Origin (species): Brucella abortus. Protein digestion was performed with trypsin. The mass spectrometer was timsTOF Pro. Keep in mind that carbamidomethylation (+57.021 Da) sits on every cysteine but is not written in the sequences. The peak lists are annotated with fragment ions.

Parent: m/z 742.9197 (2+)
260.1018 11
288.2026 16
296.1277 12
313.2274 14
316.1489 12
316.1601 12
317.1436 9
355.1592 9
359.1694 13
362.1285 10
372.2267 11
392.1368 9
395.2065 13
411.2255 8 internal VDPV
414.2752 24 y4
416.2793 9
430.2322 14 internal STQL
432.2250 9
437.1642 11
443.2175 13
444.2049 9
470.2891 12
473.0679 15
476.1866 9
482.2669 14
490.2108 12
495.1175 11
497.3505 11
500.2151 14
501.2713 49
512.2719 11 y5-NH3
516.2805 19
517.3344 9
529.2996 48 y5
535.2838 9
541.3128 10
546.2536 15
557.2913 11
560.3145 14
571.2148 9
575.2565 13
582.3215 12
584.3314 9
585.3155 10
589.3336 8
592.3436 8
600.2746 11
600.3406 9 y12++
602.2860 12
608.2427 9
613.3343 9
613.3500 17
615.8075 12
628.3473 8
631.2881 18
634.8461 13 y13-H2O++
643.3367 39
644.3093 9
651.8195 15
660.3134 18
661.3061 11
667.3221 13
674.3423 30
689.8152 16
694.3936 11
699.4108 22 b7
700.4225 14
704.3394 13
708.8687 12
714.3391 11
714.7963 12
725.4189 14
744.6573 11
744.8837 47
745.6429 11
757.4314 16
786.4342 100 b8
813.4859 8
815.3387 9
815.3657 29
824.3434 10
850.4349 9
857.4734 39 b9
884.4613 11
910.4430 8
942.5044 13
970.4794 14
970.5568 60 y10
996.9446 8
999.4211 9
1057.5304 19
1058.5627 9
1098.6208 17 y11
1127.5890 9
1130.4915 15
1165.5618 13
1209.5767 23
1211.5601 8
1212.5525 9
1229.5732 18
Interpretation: VVSTQLASAVDPVAK, 99%
Monoisotopic mass: 1483.8246 Da
Explained intensity: 24%
Cleavages seen: 8 of 14
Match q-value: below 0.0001
Taxon: Brucella abortus
Observed mass: 1483.825 Da